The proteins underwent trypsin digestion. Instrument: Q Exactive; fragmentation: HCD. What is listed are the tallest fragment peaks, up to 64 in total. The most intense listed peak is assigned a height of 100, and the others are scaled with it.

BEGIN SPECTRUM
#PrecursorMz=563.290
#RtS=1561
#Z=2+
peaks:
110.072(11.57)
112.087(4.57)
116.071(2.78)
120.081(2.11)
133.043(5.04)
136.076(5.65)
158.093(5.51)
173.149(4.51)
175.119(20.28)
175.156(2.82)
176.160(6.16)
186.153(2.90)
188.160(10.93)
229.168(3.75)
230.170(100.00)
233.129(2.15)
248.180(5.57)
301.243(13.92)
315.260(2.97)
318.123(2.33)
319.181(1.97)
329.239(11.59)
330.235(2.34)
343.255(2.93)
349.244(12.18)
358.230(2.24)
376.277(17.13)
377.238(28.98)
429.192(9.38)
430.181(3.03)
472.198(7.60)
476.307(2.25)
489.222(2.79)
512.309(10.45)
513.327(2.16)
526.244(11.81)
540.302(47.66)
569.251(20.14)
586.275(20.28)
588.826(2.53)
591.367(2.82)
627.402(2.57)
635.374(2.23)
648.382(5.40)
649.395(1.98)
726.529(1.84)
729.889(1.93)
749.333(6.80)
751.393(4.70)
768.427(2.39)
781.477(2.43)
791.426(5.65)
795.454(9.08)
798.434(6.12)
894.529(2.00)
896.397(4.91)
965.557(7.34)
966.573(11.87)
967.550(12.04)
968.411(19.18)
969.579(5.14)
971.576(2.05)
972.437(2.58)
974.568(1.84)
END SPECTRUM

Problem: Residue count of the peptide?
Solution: 7 residues.

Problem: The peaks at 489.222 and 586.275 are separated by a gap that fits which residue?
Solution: The observed gap, 97.053, agrees with the residue mass of proline (P), 97.053.

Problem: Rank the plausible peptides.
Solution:
1) [TMT6plex]-FYPPGC[Carbamidomethyl]R (very strong, 99%)

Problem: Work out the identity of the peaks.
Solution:
ion	m/z
imm. R-NH3	112.087
imm. F	120.081
imm. C(cam)	133.043
imm. Y	136.076
y1-NH3	158.093
y1	175.119
cleaved tag	230.170
y2-NH3	318.123
a1	349.244
b1	377.238
y4-NH3	472.198
y4	489.222
a2	512.309
b2	540.302
y5-NH3	569.251
y5	586.275
y6	749.333
b5	791.426